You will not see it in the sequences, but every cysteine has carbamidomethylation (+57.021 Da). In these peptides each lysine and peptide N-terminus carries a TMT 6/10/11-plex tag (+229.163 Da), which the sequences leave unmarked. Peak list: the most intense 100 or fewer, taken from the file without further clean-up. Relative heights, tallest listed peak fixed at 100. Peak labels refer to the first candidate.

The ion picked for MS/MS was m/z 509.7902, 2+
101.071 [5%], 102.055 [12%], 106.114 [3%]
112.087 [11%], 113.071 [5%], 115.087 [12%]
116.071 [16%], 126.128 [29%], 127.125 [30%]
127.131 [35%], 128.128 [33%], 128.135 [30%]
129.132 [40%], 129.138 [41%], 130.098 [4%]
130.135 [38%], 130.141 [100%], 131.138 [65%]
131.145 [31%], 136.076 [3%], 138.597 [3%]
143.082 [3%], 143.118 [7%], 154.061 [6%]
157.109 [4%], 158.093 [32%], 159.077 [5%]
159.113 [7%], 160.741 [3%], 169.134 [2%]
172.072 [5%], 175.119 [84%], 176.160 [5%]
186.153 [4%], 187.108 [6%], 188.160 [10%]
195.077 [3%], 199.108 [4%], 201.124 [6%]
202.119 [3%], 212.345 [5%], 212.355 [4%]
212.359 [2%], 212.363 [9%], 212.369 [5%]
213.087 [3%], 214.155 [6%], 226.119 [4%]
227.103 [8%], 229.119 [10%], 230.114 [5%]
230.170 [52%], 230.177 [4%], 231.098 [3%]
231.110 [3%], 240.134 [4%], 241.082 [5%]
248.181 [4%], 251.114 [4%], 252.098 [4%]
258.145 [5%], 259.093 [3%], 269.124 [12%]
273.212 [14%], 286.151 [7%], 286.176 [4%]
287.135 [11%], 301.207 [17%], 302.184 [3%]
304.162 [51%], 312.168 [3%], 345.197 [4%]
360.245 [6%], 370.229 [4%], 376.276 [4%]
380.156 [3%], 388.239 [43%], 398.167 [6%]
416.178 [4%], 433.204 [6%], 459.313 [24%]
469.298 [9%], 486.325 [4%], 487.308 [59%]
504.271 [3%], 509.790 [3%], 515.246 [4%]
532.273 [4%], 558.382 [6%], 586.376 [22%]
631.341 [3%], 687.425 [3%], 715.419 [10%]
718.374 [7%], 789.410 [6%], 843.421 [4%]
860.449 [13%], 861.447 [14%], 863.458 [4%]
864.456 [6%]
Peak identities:
- y1 +R, 175.12
- y2 +E, 304.16
- y3 +E, 433.20
- y4 +V, 532.27
- y5 +V, 631.34
- y6 +S, 718.37
- b1 +A, 301.21
- b2 +S, 388.24
- b3 +V, 487.31
- b4 +V, 586.38
- b5 +E, 715.42
- y1-H2O, 157.11
- y1-NH3, 158.09
- y2-H2O, 286.15
- y2-NH3, 287.14
- y3-NH3, 416.18
- y4-NH3, 515.25
- b2-H2O, 370.23
- b3-H2O, 469.30
- a1, 273.21
- a2, 360.25
- a3, 459.31
- a4, 558.38
- a5, 687.43
- precursor(2+), 509.79
- int. SV-CO, 159.11
- int. SV, 187.11
- int. VE-CO, 201.12
- int. VE, 229.12
- int. EE-CO, 231.10
- int. EE-H2O, 241.08
- int. EE, 259.09
- int. SVV, 286.18
- immonium E, 102.06
- immonium R-NH3, 112.09
- cleaved tag, 230.17
- tag reporter, 126.13
- tag reporter, 127.13
- tag reporter, 127.13
- tag reporter, 128.13
- tag reporter, 128.14
- tag reporter, 129.13
- tag reporter, 129.14
- tag reporter, 130.14
- tag reporter, 130.14
- tag reporter, 131.14
- tag reporter, 131.15
Top candidate: ASVVEER
P(correct): 99%
Modified residues: only the fixed ones
Monoisotopic mass: 1017.5658 Da
Mass error: +0.1 ppm
Matched intensity: 79%
Bonds covered: 6 of 6
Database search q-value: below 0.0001
Order not fixed by the main ion series: none

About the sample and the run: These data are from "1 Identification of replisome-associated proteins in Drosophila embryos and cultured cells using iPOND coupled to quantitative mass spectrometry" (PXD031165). The origin of the sample is Drosophila melanogaster. Sample conditions: material: whole embryos; time: 3-5 h after egg laying (post-MZT); extract: iPOND streptavidin pull-down of EdU-labelled nascent chromatin; multiplexed conditions: EdU pulse and thymidine chase replicates. Proteins were proteolysed with trypsin. Which fragmentation method? HCD.